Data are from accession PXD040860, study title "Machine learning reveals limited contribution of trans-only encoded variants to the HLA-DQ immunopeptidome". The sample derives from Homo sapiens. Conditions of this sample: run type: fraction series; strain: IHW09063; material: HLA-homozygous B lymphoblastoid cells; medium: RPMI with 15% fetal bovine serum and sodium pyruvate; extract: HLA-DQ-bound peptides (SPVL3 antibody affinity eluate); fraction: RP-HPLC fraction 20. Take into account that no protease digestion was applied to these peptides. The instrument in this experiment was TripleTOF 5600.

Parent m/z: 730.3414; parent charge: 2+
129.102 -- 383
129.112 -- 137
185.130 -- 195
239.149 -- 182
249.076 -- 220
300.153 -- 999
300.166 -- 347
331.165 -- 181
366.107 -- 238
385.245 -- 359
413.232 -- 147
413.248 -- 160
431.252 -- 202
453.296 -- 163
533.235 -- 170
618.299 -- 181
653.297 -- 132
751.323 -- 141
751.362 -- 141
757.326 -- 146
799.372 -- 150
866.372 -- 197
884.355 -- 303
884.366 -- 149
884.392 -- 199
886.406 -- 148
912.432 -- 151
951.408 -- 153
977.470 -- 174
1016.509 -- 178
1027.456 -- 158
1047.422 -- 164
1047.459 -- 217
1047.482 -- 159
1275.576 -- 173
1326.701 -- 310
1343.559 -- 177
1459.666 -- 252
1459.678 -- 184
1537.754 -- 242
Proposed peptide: LADLYGSKDTFDD
P(correct): 0.90
Modifications: none
Chemical formula: C64H94N14O25
Monoisotopic mass: 1458.6515 Da
Matched intensity: 37%
Bond coverage: 5 of 12
Protein match: Cadherin-11 (CDH11, P55287)
Protein's organism: Homo sapiens
Residues whose order the peaks leave open: L1-A2, G6-F11
Assigned peaks: 185.130 (b(2)), 249.076 (y(2)), 300.153 (b(3)), 331.165 (int SKD), 385.245 (a(4)), 413.232 (b(4)), 866.372 (y(8)-H2O), 884.366 (y(8)), 1047.422 (y(9)), 1047.482 (b(10)-NH3), 1275.576 (y(11)), 1459.666 (precursor)